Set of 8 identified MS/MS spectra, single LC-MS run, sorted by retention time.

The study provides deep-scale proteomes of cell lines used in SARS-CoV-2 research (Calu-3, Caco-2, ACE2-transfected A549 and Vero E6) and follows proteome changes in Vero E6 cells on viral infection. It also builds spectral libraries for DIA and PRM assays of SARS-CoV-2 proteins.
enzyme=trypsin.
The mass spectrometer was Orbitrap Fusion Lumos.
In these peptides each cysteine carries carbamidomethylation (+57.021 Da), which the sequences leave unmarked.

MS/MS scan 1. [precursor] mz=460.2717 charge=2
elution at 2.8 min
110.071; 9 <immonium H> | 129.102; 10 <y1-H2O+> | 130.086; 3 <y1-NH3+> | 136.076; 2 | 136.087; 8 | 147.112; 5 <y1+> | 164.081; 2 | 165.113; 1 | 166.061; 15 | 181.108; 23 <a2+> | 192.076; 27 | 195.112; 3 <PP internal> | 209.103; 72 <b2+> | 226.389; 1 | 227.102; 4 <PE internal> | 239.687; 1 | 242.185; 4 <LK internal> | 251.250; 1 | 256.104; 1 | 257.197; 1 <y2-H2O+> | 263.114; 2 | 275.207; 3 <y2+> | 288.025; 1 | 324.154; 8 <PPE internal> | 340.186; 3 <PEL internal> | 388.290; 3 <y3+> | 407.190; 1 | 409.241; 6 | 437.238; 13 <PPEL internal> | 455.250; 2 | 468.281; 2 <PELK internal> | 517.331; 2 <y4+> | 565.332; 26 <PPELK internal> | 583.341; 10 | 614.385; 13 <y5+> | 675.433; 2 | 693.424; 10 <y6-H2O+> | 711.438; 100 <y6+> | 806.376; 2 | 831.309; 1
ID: AHPPELKK
Estimated probability: 0.99
Lower-ranked matches: -

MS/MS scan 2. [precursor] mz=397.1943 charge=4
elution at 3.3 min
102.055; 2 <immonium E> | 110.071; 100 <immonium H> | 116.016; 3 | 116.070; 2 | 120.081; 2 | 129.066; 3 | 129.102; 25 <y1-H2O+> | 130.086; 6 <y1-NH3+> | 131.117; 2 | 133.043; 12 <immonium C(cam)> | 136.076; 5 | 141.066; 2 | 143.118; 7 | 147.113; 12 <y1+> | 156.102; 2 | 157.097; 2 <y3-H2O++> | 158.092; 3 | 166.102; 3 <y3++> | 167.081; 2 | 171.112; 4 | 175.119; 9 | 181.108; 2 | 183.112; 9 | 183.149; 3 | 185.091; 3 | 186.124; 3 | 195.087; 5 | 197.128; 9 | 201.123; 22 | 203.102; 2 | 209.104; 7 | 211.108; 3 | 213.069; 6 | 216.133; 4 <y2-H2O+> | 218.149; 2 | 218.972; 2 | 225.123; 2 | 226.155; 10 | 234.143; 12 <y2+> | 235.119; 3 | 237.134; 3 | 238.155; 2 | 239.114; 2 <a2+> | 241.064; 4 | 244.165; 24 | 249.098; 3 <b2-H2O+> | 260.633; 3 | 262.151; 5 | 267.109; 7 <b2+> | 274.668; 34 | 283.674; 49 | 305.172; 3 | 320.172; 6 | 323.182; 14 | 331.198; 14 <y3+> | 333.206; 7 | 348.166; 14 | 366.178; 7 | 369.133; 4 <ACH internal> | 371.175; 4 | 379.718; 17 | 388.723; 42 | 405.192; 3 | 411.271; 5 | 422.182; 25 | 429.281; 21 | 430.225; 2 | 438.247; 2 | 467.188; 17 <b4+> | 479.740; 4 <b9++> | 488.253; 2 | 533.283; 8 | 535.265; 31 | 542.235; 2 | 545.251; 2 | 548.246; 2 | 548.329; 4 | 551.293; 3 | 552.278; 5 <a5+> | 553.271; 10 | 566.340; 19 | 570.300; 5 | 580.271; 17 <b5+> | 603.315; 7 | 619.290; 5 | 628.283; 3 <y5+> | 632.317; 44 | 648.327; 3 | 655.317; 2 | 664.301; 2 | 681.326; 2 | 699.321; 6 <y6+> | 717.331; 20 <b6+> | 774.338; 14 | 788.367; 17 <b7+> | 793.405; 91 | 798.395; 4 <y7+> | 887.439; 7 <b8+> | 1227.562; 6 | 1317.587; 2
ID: HEEAIHAVACHPSK
Estimated probability: 0.99
Lower-ranked matches: -

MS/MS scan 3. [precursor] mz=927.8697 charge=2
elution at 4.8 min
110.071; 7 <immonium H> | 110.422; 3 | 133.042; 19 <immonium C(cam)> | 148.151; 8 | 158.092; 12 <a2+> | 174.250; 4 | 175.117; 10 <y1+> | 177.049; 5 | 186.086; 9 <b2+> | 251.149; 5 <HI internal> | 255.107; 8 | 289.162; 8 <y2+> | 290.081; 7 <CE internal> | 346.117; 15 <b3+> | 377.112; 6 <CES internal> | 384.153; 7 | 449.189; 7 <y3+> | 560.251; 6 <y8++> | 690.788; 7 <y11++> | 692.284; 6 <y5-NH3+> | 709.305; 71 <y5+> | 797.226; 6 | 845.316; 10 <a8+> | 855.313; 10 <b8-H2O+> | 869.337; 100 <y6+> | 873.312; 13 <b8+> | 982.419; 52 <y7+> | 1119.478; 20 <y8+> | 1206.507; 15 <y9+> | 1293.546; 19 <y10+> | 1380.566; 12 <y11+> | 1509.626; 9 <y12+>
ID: NACESSSHICPYCNR
Estimated probability: 0.99
Lower-ranked matches: -

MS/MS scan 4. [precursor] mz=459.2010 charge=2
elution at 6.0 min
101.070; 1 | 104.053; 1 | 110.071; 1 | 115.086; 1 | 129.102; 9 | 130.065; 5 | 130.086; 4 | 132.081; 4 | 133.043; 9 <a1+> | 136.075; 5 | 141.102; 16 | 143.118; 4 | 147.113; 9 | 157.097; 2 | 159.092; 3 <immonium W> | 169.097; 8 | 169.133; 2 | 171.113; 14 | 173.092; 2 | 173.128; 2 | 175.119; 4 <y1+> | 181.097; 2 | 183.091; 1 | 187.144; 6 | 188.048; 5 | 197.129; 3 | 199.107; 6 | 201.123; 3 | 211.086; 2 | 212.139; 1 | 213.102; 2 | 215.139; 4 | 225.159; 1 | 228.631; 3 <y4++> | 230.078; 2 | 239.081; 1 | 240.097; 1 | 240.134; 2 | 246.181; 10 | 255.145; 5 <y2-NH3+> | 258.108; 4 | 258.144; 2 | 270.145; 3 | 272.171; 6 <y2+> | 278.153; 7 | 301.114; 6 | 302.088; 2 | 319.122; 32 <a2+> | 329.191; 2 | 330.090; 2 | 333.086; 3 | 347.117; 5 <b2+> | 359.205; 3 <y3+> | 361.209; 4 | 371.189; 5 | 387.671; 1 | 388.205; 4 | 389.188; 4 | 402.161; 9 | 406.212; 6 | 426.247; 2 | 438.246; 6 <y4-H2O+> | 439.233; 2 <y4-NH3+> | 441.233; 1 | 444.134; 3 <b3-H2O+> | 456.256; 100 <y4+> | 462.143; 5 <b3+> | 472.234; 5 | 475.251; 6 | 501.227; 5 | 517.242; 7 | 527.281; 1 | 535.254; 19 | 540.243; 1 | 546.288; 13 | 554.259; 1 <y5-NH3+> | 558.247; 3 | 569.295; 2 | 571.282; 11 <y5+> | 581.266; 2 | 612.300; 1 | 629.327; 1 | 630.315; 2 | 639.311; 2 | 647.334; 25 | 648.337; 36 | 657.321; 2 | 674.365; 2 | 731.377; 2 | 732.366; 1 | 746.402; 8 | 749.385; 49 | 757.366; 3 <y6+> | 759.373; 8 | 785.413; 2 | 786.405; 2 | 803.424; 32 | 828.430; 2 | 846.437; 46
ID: CWDPSPR
Estimated probability: 0.99
Lower-ranked matches: -

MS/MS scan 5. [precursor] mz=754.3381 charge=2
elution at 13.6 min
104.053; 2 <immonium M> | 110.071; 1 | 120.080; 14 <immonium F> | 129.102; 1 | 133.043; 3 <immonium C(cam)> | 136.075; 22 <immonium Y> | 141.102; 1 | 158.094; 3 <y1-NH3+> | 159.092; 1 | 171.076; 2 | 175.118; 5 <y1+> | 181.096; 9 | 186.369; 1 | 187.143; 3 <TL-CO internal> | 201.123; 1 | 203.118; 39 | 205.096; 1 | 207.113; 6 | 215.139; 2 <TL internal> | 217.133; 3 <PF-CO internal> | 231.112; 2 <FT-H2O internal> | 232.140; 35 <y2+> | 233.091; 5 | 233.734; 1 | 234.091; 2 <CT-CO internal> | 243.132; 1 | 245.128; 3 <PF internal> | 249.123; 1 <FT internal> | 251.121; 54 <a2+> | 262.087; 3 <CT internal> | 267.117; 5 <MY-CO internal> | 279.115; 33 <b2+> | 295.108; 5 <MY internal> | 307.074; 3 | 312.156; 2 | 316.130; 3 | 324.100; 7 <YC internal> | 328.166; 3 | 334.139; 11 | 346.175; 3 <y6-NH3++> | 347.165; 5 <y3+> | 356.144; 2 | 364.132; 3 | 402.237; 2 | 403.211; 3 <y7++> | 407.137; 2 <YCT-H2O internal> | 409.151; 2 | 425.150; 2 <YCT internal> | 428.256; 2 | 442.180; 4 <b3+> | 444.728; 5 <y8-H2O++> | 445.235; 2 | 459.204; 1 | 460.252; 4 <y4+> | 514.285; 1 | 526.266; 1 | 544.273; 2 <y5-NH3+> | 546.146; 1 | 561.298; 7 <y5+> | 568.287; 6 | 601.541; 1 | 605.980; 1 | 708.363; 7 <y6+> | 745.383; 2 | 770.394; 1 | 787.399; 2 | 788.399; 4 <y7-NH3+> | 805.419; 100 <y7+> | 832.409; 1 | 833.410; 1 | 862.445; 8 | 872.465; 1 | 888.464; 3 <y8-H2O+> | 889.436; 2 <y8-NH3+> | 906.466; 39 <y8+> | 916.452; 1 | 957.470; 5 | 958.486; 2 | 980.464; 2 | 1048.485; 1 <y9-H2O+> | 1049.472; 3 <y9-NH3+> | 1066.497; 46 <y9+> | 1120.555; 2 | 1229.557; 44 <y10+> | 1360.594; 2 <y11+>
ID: FMYCTPFTLDGR
Estimated probability: 0.99
Lower-ranked matches: -

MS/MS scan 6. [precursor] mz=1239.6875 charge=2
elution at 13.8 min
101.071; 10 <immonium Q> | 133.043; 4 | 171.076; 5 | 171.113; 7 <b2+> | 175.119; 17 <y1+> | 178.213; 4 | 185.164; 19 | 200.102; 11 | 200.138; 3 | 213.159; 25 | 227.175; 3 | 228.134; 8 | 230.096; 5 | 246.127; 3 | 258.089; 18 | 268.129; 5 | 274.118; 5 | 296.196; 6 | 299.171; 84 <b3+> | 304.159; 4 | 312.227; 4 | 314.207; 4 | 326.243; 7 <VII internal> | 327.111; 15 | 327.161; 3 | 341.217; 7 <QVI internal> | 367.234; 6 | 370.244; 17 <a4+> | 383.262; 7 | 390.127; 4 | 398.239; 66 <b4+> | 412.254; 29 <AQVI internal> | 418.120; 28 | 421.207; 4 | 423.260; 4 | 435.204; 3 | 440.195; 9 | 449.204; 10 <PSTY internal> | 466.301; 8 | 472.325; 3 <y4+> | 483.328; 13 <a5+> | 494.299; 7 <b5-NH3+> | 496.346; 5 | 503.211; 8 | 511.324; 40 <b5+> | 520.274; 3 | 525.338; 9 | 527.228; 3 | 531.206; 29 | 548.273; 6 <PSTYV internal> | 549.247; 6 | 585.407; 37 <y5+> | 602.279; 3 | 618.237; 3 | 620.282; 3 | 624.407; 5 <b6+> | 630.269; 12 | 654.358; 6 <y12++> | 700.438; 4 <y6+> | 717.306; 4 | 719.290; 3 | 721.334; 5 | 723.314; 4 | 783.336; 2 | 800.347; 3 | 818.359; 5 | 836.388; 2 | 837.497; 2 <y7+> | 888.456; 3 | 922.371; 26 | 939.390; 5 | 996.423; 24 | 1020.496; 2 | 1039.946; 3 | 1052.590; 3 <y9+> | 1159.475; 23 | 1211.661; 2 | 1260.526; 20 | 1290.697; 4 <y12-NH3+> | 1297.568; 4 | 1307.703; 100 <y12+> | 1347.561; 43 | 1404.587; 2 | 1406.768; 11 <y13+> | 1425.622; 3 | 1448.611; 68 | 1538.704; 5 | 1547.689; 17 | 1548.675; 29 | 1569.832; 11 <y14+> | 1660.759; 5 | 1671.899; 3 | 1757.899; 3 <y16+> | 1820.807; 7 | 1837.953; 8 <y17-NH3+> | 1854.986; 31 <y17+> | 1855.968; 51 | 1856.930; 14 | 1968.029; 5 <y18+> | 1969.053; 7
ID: VAQVIIPSTYVPGTTNHDIALLR
Estimated probability: 0.99
Lower-ranked matches: -

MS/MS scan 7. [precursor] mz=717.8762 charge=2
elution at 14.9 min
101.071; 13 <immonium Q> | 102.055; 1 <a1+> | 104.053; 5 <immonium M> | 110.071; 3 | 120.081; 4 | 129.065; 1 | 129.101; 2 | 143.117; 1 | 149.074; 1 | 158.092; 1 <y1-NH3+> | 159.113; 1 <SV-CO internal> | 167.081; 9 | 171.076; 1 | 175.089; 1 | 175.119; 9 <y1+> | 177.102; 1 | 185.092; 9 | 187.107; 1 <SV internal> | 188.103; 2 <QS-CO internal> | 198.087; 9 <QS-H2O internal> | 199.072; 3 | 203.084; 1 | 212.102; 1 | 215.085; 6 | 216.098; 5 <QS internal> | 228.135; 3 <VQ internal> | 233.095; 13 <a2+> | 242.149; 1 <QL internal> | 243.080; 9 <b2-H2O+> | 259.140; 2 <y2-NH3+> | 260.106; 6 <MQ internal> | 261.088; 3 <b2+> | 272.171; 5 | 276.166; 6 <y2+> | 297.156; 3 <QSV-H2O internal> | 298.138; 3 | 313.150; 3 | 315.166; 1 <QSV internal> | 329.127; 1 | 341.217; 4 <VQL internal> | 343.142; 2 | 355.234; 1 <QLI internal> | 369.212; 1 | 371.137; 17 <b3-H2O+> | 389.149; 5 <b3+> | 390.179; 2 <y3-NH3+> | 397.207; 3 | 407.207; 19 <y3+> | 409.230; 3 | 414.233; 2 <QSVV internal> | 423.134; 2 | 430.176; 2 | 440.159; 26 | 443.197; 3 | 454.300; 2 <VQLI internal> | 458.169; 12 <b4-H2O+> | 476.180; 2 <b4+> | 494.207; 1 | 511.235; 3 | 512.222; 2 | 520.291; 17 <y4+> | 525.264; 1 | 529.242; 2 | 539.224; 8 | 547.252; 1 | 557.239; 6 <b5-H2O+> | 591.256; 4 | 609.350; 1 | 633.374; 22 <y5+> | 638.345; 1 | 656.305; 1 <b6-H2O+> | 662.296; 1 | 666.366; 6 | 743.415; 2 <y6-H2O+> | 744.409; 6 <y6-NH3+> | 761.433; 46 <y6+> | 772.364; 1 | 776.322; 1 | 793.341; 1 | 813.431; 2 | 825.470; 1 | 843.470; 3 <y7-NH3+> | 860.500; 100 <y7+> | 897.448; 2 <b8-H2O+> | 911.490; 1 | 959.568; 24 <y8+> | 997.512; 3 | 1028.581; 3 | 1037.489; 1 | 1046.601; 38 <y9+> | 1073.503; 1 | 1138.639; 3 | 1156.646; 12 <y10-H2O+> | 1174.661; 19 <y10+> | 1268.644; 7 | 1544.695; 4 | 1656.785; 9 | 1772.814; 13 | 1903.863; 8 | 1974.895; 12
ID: EMQSVVQLIMTR
Estimated probability: 0.99
Lower-ranked matches: -

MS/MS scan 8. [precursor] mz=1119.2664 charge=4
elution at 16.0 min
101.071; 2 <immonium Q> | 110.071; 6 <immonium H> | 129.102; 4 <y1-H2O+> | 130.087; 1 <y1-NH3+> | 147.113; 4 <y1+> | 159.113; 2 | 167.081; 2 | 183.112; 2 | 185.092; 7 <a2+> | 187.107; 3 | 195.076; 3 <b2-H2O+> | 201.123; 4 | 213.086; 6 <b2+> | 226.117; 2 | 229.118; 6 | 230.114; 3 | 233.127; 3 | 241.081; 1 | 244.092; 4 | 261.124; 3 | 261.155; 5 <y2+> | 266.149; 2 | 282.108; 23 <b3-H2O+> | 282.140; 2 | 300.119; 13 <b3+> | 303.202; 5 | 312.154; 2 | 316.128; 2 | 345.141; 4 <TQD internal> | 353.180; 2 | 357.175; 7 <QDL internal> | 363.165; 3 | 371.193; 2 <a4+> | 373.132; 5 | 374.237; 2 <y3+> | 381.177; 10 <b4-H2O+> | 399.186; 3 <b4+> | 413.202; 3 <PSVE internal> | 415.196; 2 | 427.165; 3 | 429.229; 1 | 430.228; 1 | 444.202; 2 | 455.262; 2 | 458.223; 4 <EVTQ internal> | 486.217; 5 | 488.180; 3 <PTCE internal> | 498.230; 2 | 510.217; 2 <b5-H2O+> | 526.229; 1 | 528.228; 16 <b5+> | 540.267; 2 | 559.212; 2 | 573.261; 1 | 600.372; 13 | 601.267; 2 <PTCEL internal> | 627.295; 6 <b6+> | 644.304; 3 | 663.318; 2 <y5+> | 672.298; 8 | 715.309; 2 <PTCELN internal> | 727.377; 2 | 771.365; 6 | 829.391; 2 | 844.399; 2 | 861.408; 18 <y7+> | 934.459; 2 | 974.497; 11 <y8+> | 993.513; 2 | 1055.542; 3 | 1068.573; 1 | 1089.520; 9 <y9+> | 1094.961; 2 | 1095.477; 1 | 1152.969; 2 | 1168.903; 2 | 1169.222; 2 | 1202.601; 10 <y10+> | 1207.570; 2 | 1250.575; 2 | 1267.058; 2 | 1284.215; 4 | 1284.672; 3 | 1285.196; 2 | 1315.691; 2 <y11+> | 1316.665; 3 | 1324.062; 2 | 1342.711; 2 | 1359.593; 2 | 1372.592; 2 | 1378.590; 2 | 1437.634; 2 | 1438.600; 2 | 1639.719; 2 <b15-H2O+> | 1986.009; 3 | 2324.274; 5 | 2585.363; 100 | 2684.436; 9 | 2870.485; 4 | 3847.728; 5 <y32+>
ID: DPSVEVTQDLIDESEEERFEEMPETSHLIDLPTCELNK
Estimated probability: 0.90
Lower-ranked matches: -